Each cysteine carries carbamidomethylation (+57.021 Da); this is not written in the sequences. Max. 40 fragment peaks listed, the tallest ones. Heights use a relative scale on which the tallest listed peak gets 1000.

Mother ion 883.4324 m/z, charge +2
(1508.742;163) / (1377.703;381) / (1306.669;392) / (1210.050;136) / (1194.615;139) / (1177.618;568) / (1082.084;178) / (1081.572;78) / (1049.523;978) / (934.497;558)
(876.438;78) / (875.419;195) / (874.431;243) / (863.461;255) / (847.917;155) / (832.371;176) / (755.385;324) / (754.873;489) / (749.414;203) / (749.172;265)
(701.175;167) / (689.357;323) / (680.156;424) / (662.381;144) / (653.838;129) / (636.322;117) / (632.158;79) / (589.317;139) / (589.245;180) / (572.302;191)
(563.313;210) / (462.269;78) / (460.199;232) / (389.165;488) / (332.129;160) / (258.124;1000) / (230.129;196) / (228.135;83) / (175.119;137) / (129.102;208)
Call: AWMAEKDANSVTSSLR
Probability: 99%
Modifications: none
Chemical formula: C74H120N22O26S
Calculated mass: 1764.8465 Da
Precursor error: +2.1 ppm
Intensity explained: 75%
Cleavages seen: 13 of 15
Protein match: eIF5-mimic protein 1 (BZW2, Q9Y6E2)
Protein positions: 193-208
Residues whose order the peaks leave open: S13-L15
Assignments:
(1508.742;163) [y14] / (1377.703;381) [y13] / (1306.669;392) [y12] / (1210.050;136) [none] / (1194.615;139) [none] / (1177.618;568) [y11] / (1082.084;178) [none] / (1081.572;78) [none] / (1049.523;978) [y10] / (934.497;558) [y9]
(876.438;78) [none] / (875.419;195) [none] / (874.431;243) [prec-18^2] / (863.461;255) [y8] / (847.917;155) [y15^2] / (832.371;176) [b7] / (755.385;324) [none] / (754.873;489) [y14^2] / (749.414;203) [y7] / (749.172;265) [none]
(701.175;167) [none] / (689.357;323) [y13^2] / (680.156;424) [none] / (662.381;144) [y6] / (653.838;129) [y12^2] / (636.322;117) [none] / (632.158;79) [none] / (589.317;139) [y11^2] / (589.245;180) [b5] / (572.302;191) [none]
(563.313;210) [y5] / (462.269;78) [y4] / (460.199;232) [b4] / (389.165;488) [b3] / (332.129;160) [internal MAE] / (258.124;1000) [b2] / (230.129;196) [a2] / (228.135;83) [none] / (175.119;137) [y1] / (129.102;208) [none]

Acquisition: The material is from Homo sapiens. Enzymatic digestion was performed using trypsin. Fragmentation = HCD.